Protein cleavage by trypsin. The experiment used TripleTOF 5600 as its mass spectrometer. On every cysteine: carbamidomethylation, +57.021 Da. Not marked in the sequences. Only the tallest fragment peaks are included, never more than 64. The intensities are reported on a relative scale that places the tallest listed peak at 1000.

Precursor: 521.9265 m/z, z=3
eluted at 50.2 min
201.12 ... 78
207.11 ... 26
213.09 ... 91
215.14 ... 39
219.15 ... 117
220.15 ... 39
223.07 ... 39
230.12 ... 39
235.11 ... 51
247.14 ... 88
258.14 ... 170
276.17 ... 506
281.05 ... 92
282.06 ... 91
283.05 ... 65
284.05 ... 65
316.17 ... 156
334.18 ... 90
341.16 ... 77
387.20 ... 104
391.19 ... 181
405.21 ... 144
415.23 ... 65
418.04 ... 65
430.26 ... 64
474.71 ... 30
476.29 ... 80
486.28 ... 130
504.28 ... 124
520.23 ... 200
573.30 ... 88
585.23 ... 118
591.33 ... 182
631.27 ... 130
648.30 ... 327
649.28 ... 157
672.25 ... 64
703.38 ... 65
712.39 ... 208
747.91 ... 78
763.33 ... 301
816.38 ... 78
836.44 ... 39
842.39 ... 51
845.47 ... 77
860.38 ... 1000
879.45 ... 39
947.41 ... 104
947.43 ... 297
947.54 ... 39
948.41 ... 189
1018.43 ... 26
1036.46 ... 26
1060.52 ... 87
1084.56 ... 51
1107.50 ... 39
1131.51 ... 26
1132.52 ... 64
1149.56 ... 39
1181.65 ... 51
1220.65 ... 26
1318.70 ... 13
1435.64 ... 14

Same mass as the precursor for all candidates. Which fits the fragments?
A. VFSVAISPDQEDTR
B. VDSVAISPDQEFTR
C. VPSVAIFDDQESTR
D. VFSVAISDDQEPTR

VFSVAISPDQEDTR, candidate A. Per candidate, the matched b and y ions number 11 for A, 1 for B, 1 for C and 7 for D.

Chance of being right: 0.99
Fragment annotation: y(7) at 860.38 | y(2) at 276.17 | y(5) at 648.30 | y(6) at 763.33 | y(4) at 520.23 | y(3) at 391.19 | SVA internal at 258.14 | b(3)-H2O at 316.17 | FSVA internal at 405.21 | b(5)-H2O at 486.28 | y(5)-NH3 at 631.27 | b(5) at 504.28 | a(2) at 219.15 | y(8) at 947.41 | PD internal at 213.09 | b(3) at 334.18 | b(2) at 247.14 | a(5) at 476.29 | IS internal at 201.12 | b(4)-H2O at 415.23 | FS internal at 235.11 | FS-CO internal at 207.11 | y(10) at 1131.51